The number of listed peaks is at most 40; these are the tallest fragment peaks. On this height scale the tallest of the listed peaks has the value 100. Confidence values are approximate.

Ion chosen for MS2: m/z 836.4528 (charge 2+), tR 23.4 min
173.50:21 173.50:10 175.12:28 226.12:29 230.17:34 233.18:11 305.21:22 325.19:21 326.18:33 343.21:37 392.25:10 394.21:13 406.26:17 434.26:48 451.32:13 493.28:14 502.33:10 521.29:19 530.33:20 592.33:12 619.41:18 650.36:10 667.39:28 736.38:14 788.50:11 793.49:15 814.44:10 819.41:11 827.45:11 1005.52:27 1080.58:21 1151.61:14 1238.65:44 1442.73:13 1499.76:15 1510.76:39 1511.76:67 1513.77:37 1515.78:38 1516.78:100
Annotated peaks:
175.12: y(1)
343.21: y(3)
667.39: y(6)
1080.58: y(11)
1151.61: y(12)
1238.65: y(13)
434.26: b(1)
521.29: b(2)
592.33: b(3)
736.38: b(5)
1005.52: b(8)
326.18: y(3)-NH3
650.36: y(6)-NH3
819.41: b(6)-H2O
406.26: a(1)
827.45: p-H2O++
325.19: int(PQV)
394.21: int(PAPQ)
493.28: int(PAPQV)
305.21: intact tag
Top hit: (tmtpro)-ESAGSTPAPQVPAR 0.99
Modified residues: a TMTpro tag on the N-terminus
Molecular formula: C65[13C]7H119N19[15N]2O24
Calculated monoisotopic mass: 1670.8912 Da
Error: -0.1 ppm
Explained intensity: 46%
Bond coverage: 7 of 13
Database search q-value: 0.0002
Precursor neutral mass: 1670.891 Da
Residues whose order the peaks leave open: G4-S5, T6-A8, P9-V11, P12-A13

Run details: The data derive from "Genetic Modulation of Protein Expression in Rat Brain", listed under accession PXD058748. Species: Rattus norvegicus. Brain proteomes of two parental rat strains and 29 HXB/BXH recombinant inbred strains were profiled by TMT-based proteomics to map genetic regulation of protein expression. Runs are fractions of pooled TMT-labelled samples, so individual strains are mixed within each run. enzyme=trypsin. Instrument and fragmentation method: Orbitrap Fusion, HCD.